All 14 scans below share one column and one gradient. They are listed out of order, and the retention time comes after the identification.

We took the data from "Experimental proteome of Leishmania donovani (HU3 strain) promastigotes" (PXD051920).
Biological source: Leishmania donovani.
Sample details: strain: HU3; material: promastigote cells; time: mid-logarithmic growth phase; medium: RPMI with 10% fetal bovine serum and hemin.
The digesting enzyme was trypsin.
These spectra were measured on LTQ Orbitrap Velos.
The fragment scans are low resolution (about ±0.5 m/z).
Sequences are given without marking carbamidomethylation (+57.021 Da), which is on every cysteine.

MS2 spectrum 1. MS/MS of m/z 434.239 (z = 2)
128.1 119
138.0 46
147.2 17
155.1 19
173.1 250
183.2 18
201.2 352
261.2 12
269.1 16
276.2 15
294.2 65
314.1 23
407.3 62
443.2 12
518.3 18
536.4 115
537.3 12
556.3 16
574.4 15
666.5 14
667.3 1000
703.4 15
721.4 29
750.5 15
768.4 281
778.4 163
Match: VTMELFK (confidence 99%)
Assignments: {"294.2": "y2", "407.3": "y3", "536.4": "y4", "667.3": "y5", "768.4": "y6", "201.2": "b2", "721.4": "b6", "183.2": "b2-18", "314.1": "b3-18", "443.2": "b4-18", "556.3": "b5-18", "703.4": "b6-18", "173.1": "a2", "537.3": "y4 13C"}
Elution time: 109.3 minutes

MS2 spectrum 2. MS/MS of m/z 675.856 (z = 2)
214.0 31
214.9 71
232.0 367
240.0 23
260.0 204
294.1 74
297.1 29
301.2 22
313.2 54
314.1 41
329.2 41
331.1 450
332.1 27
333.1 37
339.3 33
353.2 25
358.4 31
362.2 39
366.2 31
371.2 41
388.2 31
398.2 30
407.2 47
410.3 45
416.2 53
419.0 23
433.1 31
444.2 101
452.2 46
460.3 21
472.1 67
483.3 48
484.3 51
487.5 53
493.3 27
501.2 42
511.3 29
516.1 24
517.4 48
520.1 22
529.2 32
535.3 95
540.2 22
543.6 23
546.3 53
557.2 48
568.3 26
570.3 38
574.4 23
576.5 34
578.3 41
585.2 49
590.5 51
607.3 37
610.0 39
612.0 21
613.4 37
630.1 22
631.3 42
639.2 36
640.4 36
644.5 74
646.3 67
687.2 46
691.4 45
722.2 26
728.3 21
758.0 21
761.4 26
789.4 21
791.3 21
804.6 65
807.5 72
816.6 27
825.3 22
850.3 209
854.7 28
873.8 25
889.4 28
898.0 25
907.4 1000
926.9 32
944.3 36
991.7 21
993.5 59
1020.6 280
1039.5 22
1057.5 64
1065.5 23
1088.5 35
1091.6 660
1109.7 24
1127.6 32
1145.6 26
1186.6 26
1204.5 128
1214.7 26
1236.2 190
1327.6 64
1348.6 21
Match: CVALGWEQLFK (confidence 99%)
Assignments: {"294.1": "y2", "407.2": "y3", "535.3": "y4", "850.3": "y6", "907.4": "y7", "1020.6": "y8", "1091.6": "y9", "260.0": "b2", "331.1": "b3", "444.2": "b4", "501.2": "b5", "944.3": "b8", "1057.5": "b9", "1204.5": "b10", "646.3": "y5-18", "889.4": "y7-18", "313.2": "b3-18", "1039.5": "b9-18", "1186.6": "b10-18", "232.0": "a2", "416.2": "a4"}
Elution time: 165.8 minutes

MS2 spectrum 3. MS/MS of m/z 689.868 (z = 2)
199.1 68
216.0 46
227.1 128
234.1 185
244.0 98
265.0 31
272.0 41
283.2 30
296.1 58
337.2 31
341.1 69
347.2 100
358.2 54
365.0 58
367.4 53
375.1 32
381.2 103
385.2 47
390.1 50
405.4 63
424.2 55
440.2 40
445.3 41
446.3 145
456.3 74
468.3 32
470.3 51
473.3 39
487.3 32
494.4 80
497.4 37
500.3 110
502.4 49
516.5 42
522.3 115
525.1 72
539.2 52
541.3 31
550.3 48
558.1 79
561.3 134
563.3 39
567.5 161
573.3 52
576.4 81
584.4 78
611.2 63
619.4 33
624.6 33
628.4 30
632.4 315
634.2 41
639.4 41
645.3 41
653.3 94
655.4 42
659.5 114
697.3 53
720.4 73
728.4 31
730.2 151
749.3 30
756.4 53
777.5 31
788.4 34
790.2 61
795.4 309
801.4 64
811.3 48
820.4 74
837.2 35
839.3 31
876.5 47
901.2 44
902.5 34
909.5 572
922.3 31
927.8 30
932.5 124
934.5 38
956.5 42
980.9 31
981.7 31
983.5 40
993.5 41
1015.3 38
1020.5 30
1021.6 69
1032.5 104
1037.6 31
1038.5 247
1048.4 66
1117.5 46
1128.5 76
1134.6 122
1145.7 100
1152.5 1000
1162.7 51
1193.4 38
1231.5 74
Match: IINENYADVISK (confidence 99%)
Assignments: {"234.1": "y2", "347.2": "y3", "446.3": "y4", "561.3": "y5", "632.4": "y6", "795.4": "y7", "909.5": "y8", "1038.5": "y9", "1152.5": "y10", "227.1": "b2", "341.1": "b3", "470.3": "b4", "584.4": "b5", "1032.5": "b9", "1145.7": "b10", "1020.5": "y9-18", "1134.6": "y10-18", "801.4": "b7-17", "1128.5": "b10-17", "199.1": "a2", "1117.5": "a10"}
Elution time: 103.1 minutes

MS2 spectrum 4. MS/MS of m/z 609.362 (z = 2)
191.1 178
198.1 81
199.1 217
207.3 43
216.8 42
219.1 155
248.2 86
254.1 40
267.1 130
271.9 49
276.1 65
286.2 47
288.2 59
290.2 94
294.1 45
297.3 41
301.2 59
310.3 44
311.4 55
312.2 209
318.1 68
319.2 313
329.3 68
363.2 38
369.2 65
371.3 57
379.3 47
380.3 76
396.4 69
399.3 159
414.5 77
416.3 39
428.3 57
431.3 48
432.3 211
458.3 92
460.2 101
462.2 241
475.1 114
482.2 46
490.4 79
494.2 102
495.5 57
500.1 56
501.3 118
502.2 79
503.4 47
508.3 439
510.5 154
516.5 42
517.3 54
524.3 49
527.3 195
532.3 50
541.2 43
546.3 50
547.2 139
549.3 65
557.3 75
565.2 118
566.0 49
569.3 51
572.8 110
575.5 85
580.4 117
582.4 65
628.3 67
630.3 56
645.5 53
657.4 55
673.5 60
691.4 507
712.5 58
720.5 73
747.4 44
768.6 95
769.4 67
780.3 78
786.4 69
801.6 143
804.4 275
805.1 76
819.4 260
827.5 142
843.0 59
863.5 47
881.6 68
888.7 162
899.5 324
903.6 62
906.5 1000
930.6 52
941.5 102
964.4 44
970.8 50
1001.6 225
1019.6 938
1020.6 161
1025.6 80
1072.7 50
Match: VVLSQTSAIATK (confidence 99%)
Assignments: {"248.2": "y2", "319.2": "y3", "432.3": "y4", "503.4": "y5", "691.4": "y7", "819.4": "y8", "906.5": "y9", "1019.6": "y10", "510.5": "y10(2+)", "199.1": "b2", "312.2": "b3", "399.3": "b4", "527.3": "b5", "628.3": "b6", "786.4": "b8", "899.5": "b9", "301.2": "y3-18", "1001.6": "y10-18", "294.1": "b3-18", "371.3": "a4", "1020.6": "y10 13C"}
Elution time: 68.3 minutes

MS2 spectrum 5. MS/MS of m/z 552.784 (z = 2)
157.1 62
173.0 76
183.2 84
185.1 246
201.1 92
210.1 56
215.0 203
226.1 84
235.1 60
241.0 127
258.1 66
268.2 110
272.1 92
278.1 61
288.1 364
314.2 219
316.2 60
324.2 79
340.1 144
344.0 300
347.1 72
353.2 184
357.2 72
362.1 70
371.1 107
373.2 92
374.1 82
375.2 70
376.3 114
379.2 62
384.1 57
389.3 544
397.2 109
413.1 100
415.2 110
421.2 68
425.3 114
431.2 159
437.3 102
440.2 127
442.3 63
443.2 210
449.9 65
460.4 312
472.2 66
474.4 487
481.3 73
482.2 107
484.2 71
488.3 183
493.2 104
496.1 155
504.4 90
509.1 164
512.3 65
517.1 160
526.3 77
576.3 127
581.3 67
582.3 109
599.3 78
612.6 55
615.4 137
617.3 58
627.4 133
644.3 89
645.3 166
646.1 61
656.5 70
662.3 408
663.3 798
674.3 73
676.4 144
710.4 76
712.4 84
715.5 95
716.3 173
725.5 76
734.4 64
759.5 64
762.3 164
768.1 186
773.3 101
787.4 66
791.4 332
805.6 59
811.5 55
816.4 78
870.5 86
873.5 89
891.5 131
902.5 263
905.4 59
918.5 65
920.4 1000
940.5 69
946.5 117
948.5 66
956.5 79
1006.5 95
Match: AIEEDSATLR (confidence 98%)
Assignments: {"288.1": "y2", "389.3": "y3", "460.4": "y4", "662.3": "y6", "791.4": "y7", "920.4": "y8", "185.1": "b2", "314.2": "b3", "443.2": "b4", "645.3": "b6", "716.3": "b7", "442.3": "y4-18", "644.3": "y6-18", "415.2": "a4", "617.3": "a6", "902.5": "y8-18 or a9"}
Elution time: 51.8 minutes

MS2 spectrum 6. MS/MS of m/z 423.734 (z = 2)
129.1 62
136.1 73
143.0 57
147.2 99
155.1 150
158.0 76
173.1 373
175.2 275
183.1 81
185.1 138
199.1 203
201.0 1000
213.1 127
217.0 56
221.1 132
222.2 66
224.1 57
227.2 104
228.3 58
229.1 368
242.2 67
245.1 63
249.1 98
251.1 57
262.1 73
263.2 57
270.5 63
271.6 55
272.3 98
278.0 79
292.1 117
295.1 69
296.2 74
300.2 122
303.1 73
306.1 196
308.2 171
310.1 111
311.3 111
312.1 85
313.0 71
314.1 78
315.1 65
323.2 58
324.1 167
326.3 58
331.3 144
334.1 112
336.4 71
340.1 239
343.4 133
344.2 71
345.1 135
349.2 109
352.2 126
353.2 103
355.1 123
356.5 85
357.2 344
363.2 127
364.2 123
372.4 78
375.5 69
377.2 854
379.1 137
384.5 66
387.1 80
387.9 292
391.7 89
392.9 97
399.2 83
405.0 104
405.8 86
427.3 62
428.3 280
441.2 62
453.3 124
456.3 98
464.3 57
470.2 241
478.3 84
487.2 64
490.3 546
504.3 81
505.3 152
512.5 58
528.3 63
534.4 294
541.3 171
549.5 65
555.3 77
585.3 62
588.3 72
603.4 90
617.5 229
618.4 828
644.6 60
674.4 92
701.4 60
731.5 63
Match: DIQLAMR (confidence 99%)
Assignments: {"175.2": "y1", "306.1": "y2", "377.2": "y3", "490.3": "y4", "618.4": "y5", "731.5": "y6", "229.1": "b2", "357.2": "b3", "470.2": "b4", "541.3": "b5", "340.1": "b3-17", "201.0": "a2"}
Elution time: 89.4 minutes

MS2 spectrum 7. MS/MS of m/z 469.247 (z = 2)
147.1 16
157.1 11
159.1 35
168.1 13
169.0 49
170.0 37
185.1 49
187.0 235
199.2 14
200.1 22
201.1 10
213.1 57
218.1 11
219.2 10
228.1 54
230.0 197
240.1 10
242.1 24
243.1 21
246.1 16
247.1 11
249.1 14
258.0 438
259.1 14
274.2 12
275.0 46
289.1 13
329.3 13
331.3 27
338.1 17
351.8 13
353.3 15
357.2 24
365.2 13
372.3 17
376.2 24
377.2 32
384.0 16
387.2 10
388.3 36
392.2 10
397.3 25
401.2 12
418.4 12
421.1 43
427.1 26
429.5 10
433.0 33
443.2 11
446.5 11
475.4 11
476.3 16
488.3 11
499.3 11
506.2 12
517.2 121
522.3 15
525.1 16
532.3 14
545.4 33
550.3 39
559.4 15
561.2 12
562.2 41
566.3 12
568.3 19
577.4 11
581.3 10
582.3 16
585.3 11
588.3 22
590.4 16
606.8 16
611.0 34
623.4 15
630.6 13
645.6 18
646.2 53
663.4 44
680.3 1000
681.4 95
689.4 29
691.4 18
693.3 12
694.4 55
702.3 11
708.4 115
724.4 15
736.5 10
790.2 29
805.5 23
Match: AWYEIGAK (confidence 99%)
Assignments: {"275.0": "y3", "388.3": "y4", "517.2": "y5", "680.3": "y6", "258.0": "b2", "421.1": "b3", "550.3": "b4", "200.1": "y2-18", "230.0": "a2", "159.1": "imm(W)", "681.4": "y6 13C"}
Elution time: 100.2 minutes

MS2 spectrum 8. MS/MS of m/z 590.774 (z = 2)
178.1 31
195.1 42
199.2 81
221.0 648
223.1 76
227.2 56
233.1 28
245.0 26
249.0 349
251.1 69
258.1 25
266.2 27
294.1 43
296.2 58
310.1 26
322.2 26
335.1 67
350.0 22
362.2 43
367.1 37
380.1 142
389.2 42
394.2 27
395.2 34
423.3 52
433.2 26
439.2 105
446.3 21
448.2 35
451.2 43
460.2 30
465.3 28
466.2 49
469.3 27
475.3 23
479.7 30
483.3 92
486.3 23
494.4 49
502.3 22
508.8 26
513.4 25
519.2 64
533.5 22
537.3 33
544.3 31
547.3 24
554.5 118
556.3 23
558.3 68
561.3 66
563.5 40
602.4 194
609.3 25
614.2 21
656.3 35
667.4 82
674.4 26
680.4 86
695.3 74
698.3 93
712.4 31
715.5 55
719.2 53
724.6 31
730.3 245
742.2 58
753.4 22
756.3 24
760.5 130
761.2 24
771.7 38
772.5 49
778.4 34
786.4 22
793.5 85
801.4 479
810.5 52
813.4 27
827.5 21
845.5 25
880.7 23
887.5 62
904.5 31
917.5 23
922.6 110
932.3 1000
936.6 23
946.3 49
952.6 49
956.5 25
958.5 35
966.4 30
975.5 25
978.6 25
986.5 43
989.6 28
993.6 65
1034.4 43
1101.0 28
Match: TFMAQYYEK (confidence 99%)
Assignments: {"439.2": "y3", "602.4": "y4", "730.3": "y5", "801.4": "y6", "932.3": "y7", "249.0": "b2", "380.1": "b3", "451.2": "b4", "1034.4": "b8", "258.1": "y2-18", "712.4": "y5-18", "362.2": "b3-18", "433.2": "b4-18", "561.3": "b5-18", "221.0": "a2"}
Elution time: 96.1 minutes

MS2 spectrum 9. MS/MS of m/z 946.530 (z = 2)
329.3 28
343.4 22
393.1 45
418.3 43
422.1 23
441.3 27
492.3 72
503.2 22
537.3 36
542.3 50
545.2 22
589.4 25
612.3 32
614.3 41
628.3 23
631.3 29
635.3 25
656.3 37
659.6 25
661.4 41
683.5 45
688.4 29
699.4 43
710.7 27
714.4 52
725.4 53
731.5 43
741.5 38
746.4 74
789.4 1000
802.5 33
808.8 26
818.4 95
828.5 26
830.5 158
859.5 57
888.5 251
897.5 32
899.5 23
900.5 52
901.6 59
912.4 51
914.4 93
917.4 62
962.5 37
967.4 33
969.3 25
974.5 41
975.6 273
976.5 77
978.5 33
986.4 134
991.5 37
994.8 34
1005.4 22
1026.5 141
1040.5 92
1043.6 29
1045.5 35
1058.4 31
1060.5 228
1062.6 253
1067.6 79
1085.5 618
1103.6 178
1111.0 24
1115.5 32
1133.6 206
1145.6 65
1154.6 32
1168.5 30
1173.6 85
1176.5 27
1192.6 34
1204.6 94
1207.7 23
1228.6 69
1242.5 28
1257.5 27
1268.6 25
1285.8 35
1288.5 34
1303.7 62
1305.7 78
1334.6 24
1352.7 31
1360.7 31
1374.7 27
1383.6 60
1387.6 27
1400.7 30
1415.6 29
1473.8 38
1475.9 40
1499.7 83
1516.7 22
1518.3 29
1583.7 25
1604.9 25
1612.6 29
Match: FAVVSALAASSVPSLVMSR (confidence 99%)
Assignments: {"393.1": "y3", "492.3": "y4", "789.4": "y7", "888.5": "y8", "975.6": "y9", "1062.6": "y10", "1133.6": "y11", "1204.6": "y12", "1475.9": "y15", "688.4": "b7", "830.5": "b9", "917.4": "b10", "1103.6": "b12", "1400.7": "b15", "1499.7": "b16", "1045.5": "y10-17", "1115.5": "y11-18", "741.5": "b8-18", "899.5": "b10-18", "986.4": "b11-18", "1085.5": "b12-18", "731.5": "a8", "802.5": "a9"}
Elution time: 168.1 minutes

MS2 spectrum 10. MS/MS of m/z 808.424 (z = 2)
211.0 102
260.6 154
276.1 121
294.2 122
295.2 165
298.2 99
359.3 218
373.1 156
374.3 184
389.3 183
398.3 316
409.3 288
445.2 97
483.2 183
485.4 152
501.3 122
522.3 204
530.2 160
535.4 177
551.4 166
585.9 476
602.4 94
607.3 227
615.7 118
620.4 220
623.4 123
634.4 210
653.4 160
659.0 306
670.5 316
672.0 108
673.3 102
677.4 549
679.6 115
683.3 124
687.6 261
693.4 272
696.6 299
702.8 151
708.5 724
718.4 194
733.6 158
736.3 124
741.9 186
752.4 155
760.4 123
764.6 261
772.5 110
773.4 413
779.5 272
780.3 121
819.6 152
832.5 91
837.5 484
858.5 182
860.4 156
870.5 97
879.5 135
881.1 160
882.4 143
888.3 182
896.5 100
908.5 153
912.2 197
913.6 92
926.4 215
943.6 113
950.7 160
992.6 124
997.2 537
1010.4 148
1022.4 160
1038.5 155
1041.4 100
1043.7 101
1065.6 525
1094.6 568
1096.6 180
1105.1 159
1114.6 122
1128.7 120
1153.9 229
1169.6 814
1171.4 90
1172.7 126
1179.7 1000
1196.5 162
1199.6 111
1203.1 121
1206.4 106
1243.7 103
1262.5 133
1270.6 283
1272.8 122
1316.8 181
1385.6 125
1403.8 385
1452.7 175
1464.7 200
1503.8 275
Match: IVSHNDLEGEYVLK (confidence 99%)
Assignments: {"359.3": "y3", "522.3": "y4", "708.5": "y6", "837.5": "y7", "950.7": "y8", "1065.6": "y9", "1179.7": "y10", "1316.8": "y11", "659.0": "y11(2+)", "1403.8": "y12", "551.4": "b5", "779.5": "b7", "908.5": "b8", "1094.6": "b10", "634.4": "y5-17", "409.3": "a4"}
Elution time: 92.7 minutes

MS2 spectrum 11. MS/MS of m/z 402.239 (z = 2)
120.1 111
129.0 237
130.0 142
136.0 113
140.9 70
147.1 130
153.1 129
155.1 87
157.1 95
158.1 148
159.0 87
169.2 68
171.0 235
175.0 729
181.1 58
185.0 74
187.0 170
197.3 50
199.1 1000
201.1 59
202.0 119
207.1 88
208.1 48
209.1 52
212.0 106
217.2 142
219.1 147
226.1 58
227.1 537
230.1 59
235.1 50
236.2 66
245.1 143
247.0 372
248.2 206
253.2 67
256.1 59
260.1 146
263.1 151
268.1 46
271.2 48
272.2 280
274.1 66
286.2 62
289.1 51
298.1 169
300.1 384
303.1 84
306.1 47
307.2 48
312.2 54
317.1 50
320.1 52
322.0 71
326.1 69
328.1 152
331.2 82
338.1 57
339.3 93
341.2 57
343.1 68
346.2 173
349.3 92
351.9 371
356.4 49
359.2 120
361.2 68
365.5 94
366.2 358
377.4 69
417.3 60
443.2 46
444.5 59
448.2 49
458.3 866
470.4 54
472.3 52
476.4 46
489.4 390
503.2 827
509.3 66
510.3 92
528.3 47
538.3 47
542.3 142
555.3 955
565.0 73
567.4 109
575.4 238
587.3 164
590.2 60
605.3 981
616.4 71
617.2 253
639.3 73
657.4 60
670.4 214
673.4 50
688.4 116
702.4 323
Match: TPFPITK (confidence 99%)
Assignments: {"147.1": "y1", "248.2": "y2", "361.2": "y3", "458.3": "y4", "605.3": "y5", "303.1": "y5(2+)", "702.4": "y6", "351.9": "y6(2+)", "199.1": "b2", "346.2": "b3", "443.2": "b4", "657.4": "b6", "587.3": "y5-18", "181.1": "b2-18", "328.1": "b3-18", "538.3": "b5-18", "639.3": "b6-18", "171.0": "a2", "120.1": "imm(F)"}
Elution time: 67.7 minutes

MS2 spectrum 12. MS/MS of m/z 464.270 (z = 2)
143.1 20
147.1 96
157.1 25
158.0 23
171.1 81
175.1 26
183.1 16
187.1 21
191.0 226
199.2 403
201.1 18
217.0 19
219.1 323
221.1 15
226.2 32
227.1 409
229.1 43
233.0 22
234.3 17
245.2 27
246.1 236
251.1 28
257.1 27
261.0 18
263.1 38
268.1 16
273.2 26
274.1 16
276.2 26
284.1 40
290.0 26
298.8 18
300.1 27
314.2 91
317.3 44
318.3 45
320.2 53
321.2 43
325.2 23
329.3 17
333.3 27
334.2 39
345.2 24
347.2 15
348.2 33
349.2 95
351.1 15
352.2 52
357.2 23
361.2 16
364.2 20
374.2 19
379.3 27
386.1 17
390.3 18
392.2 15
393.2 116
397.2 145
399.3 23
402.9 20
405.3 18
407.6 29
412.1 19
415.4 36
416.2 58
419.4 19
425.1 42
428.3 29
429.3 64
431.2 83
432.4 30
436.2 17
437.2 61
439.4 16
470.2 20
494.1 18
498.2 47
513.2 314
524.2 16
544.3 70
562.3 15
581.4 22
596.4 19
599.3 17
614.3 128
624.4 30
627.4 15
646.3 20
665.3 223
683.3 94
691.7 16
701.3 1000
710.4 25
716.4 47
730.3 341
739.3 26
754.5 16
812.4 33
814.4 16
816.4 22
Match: LLSTPSGPR (confidence 99%)
Assignments: {"175.1": "y1", "416.2": "y4", "513.2": "y5", "614.3": "y6", "701.3": "y7", "227.1": "b2", "314.2": "b3", "415.4": "b4", "683.3": "y7-18", "397.2": "b4-18", "199.2": "a2"}
Elution time: 51.8 minutes

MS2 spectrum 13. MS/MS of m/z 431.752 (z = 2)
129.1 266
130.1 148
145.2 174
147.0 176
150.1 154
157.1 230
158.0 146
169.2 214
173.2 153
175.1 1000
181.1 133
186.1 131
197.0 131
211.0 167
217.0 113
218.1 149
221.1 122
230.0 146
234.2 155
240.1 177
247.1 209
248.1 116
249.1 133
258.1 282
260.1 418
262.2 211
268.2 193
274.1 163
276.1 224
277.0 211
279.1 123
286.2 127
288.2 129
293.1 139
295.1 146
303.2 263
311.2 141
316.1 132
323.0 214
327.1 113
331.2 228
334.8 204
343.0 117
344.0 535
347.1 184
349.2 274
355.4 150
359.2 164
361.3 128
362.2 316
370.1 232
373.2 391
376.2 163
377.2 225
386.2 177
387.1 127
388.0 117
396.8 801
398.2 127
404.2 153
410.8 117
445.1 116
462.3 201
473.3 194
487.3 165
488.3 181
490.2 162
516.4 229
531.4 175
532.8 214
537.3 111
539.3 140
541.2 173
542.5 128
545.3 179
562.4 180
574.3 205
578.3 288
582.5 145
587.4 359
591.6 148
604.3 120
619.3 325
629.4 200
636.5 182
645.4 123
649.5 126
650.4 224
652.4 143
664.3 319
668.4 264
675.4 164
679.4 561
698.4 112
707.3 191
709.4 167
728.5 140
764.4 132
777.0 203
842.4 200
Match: RGYIPTR (confidence 90%)
Assignments: {"175.1": "y1", "276.1": "y2", "373.2": "y3", "649.5": "y5", "377.2": "b3", "587.4": "b5", "157.1": "y1-18", "197.0": "b2-17", "359.2": "b3-18", "473.3": "b4-17", "129.1": "a1", "186.1": "a2", "349.2": "a3"}
Elution time: 35.3 minutes

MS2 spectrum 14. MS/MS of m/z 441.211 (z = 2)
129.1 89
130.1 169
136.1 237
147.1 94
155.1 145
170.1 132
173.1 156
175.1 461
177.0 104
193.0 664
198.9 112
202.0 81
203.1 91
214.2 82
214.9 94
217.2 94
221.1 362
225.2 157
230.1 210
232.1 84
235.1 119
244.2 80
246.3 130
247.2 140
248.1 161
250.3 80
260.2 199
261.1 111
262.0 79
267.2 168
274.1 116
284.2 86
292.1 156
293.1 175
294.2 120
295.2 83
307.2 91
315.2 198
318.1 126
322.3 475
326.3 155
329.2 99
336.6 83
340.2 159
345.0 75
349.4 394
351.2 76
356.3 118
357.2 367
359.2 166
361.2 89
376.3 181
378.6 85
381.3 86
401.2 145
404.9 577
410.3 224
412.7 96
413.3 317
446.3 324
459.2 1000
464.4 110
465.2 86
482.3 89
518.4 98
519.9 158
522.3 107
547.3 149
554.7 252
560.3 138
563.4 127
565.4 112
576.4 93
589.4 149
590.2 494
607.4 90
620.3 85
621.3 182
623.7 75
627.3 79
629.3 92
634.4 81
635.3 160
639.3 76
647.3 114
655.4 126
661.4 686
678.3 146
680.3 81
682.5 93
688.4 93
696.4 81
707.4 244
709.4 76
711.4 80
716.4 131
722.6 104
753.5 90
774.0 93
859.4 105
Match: GYAMHFR (confidence 99%)
Assignments: {"175.1": "y1", "322.3": "y2", "459.2": "y3", "590.2": "y4", "661.4": "y5", "221.1": "b2", "292.1": "b3", "560.3": "b5", "707.4": "b6", "203.1": "b2-18", "274.1": "b3-18", "193.0": "a2", "136.1": "imm(Y)"}
Elution time: 56.0 minutes